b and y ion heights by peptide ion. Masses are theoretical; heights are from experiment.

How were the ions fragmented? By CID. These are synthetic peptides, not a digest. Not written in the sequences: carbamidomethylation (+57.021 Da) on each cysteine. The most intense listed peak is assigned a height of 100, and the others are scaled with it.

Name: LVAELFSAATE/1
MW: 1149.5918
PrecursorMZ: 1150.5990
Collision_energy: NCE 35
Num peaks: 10
526.324 2 b5
625.283 6 y6
673.392 16 b6
738.367 5 y7
760.424 14 b7
831.461 46 b8
867.409 2 y8
902.498 100 b9
1003.546 75 b10
1037.515 1 y10

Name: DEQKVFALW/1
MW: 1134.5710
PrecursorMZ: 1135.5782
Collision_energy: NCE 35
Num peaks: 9
373.135 3 b3
501.230 5 b4
600.299 17 b5
747.367 14 b6
763.450 3 y6
818.404 25 b7
891.509 4 y7
931.488 100 b8
1020.551 5 y8

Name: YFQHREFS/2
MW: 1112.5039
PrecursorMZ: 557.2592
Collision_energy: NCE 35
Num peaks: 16
253.118 2 y2
311.139 10 b2
338.164 2 y5²⁺
366.682 2 b5²⁺
402.193 8 y6²⁺
431.204 32 b6²⁺
439.198 10 b3
475.728 29 y7²⁺
504.738 100 b7²⁺
538.262 23 y4
576.257 4 b4
675.321 47 y5
732.358 8 b5
803.379 49 y6
861.400 9 b6
950.448 3 y7

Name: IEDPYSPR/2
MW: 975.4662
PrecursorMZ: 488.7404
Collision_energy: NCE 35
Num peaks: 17
175.119 9 y1
243.134 40 b2
261.637 8 y4²⁺
272.172 20 y2
310.164 4 y5²⁺
358.161 42 b3
359.204 18 y3
367.677 27 y6²⁺
432.198 2 y7²⁺
455.214 3 b4
522.267 4 y4
618.277 3 b5
619.320 60 y5
705.309 5 b6
734.347 100 y6
802.362 2 b7
863.389 5 y7

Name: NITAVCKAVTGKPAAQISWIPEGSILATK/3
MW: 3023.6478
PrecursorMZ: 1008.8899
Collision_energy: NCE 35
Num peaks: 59
400.219 2 b4
432.282 2 y4
458.261 1 y9²⁺
499.287 5 b5
545.366 2 y5
632.398 1 y6
651.359 2 y12²⁺
659.318 3 b6
670.871 2 b13²⁺
689.419 4 y7
707.901 1 y13²⁺
741.909 2 b15²⁺
771.930 3 y14²⁺
787.413 5 b7
805.938 4 b16²⁺
807.448 4 y15²⁺
818.462 3 y8
842.967 3 y16²⁺
858.450 10 b8
862.480 9 b17²⁺
891.493 19 y17²⁺
905.996 7 b18²⁺
915.515 100 y9
955.541 3 y18²⁺
957.519 25 b9
984.052 10 y19²⁺
999.035 3 b19²⁺
1028.599 21 y10
1034.575 12 y20²⁺
1055.578 29 b20²⁺
1058.566 11 b10
1084.110 10 y21²⁺
1104.104 2 b21²⁺
1115.588 7 b11
1119.628 12 y22²⁺
1168.625 2 b22²⁺
1183.676 8 y23²⁺
1197.136 3 b23²⁺
1214.678 15 y11
1240.652 5 b24²⁺
1243.683 17 b12
1263.691 16 y24²⁺
1297.194 3 b25²⁺
1301.710 32 y12
1313.225 5 y25²⁺
1340.735 2 b13
1348.744 1 y26²⁺
1353.736 3 b26²⁺
1389.255 1 b27²⁺
1399.268 2 y27²⁺
1411.773 2 b14
1414.794 9 y13
1439.778 2 b28²⁺
1455.810 1 y28²⁺
1482.810 2 b15
1542.853 4 y14
1613.890 4 y15
1684.927 1 y16
1781.980 5 y17

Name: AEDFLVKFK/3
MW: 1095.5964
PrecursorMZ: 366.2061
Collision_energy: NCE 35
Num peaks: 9
201.087 11 b2
294.181 1 y2
316.114 1 b3
391.252 6 y6²⁺
422.276 2 y3
448.766 100 y7²⁺
513.287 21 y8²⁺
521.345 4 y4
634.429 3 y5

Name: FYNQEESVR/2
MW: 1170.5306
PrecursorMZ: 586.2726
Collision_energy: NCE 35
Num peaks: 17
175.119 2 y1
274.187 3 y2
311.139 18 b2
361.219 15 y3
425.182 7 b3
431.207 14 y7²⁺
490.262 19 y4
512.738 11 y8²⁺
553.241 7 b4
619.305 28 y5
682.283 7 b5
747.363 24 y6
811.326 5 b6
861.406 100 y7
898.358 1 b7
997.426 3 b8
1024.469 4 y8

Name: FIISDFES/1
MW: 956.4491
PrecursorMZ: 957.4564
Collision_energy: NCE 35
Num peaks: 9
374.244 3 b3
382.161 2 y3
461.276 7 b4
497.188 5 y4
576.303 22 b5
584.220 12 y5
697.304 22 y6
723.371 45 b6
852.414 100 b7

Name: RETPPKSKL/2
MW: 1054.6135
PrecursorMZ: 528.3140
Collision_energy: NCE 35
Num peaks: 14
260.197 8 y2
286.151 2 b2
347.229 11 y3
387.199 9 b3
398.719 6 b7²⁺
450.263 5 y8²⁺
462.767 100 b8²⁺
484.251 1 b4
572.377 1 y5
581.304 2 b5
669.429 5 y6
709.399 48 b6
770.477 1 y7
796.431 11 b7

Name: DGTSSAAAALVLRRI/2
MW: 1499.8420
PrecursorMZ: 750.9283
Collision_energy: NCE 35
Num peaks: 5
614.380 1 y12²⁺
685.381 7 b14²⁺
693.415 100 y14²⁺
732.316 1 b9
1213.654 2 b13

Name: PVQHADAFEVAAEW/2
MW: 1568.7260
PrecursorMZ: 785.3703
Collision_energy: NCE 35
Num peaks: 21
325.187 2 b3
334.140 5 y2
405.177 3 y3
476.214 7 y4
498.233 8 b9²⁺
533.283 2 b5
547.767 18 b10²⁺
575.282 6 y5
583.285 37 b11²⁺
618.804 28 b12²⁺
648.310 8 b6
683.325 100 b13²⁺
704.325 5 y6
719.347 7 b7
851.393 3 y7
866.416 13 b8
995.458 18 b9
1094.526 36 b10
1165.564 25 b11
1236.601 30 b12
1365.643 7 b13